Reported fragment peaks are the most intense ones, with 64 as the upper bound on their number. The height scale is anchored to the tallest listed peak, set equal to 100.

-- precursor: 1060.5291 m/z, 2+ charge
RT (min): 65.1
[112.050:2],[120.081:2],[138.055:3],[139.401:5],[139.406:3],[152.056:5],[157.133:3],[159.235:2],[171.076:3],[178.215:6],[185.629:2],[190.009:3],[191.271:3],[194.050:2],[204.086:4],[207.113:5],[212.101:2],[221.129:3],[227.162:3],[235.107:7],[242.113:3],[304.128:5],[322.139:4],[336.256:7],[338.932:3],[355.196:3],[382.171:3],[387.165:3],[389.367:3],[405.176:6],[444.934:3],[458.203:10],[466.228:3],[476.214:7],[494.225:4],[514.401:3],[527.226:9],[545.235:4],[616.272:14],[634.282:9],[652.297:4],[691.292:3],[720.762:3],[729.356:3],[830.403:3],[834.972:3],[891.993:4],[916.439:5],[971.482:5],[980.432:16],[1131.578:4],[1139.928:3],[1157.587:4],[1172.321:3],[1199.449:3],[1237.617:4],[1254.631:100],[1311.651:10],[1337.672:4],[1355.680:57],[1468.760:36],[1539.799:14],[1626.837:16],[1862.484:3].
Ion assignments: y9 971.482, y11 1157.587, y12 1254.631, y13 1355.680, y14 1468.760, y15 1539.799, y16 1626.837, b2 235.107, b3 322.139, b5 494.225, b7 652.297, y12-NH3 1237.617, y13-H2O 1337.672, b3-H2O 304.128, b4-H2O 405.176, b5-H2O 476.214, b7-H2O 634.282, b12-H2O 1131.578, a2 207.113, a5 466.228, imm F 120.081
Proposed peptide: SFSTASAITPSVSRTSFTSVS, 90%
Formula: C91H146N24O34 | Theoretical neutral mass: 2119.0433 Da | Precursor error: +0.2 ppm | Intensity explained: 62% | Protein match: Keratin, type II cytoskeletal 5 (KRT5, P13647) | Position in protein: 16-36 | Protein's organism: Homo sapiens | Precursor neutral mass: 2119.044 Da | Residues whose order the peaks leave open: S1-F2, T4-A5, S11-V12, S13-S21

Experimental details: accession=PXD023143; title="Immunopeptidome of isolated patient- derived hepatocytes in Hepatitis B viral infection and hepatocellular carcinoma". The sample was sourced from Homo sapiens. Sample details: extract: HLA-I bound peptides (immunoprecipitation). Protease: none. Instrument used: Orbitrap Fusion Lumos. Fragmentation used: HCD.